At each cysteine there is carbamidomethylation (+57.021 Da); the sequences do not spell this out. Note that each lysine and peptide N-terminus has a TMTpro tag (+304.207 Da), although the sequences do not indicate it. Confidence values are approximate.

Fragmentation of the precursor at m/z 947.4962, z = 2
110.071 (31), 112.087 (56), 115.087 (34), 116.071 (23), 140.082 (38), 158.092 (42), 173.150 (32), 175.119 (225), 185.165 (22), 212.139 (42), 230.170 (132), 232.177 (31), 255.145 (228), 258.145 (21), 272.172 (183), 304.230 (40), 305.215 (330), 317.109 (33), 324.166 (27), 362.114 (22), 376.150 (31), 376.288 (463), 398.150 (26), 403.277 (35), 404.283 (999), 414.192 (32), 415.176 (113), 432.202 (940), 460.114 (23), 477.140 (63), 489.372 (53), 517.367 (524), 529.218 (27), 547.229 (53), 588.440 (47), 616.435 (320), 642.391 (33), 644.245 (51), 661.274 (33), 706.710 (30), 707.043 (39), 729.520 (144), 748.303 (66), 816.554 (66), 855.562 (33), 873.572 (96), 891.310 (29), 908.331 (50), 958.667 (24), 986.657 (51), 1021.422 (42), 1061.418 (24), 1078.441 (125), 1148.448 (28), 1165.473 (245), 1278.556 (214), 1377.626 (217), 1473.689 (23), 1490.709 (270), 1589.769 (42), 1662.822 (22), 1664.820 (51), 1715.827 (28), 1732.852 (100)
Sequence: VIVLSGLCSNDCPR
Probability correct: 0.99
Calculated mass: 1892.9773 Da
Protein: T-cell immunomodulatory protein (ITFG1, Q8TB96)
Residues: 442-455
Taxon: Homo sapiens
Precursor neutral mass: 1892.978 Da
Matched peaks: b1+ at 404.283, y3+ at 432.202, b2+ at 517.367, a1+ at 376.288, intact tag at 305.215, b3+ at 616.435, y13+ at 1490.709, y10+ at 1165.473, y2-NH3+ at 255.145, y1+ at 175.119, y12+ at 1377.626, y11+ at 1278.556, y2+ at 272.172, b4+ at 729.520, y9+ at 1078.441, y3-NH3+ at 415.176, b6+ at 873.572, y6+ at 748.303, b5+ at 816.554, internal CSND at 477.140, imm R-NH3 at 112.087, a2+ at 489.372, y4+ at 547.229, b7+ at 986.657, y5-NH3+ at 644.245, y7+ at 908.331, a3+ at 588.440, y1-NH3+ at 158.092, y8+ at 1021.422, internal SND at 317.109, y5+ at 661.274, b6-H2O+ at 855.562, y3-H2O+ at 414.192, y7-NH3+ at 891.310, y10-NH3+ at 1148.448, y4-H2O+ at 529.218, a7+ at 958.667, y9-NH3+ at 1061.418, y13-NH3+ at 1473.689, internal CSN at 362.114, internal LSG at 258.145

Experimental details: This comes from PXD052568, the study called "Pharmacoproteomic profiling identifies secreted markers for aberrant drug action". organism=Homo sapiens. Recorded for this sample: strain: HepaRG. Protease used: trypsin.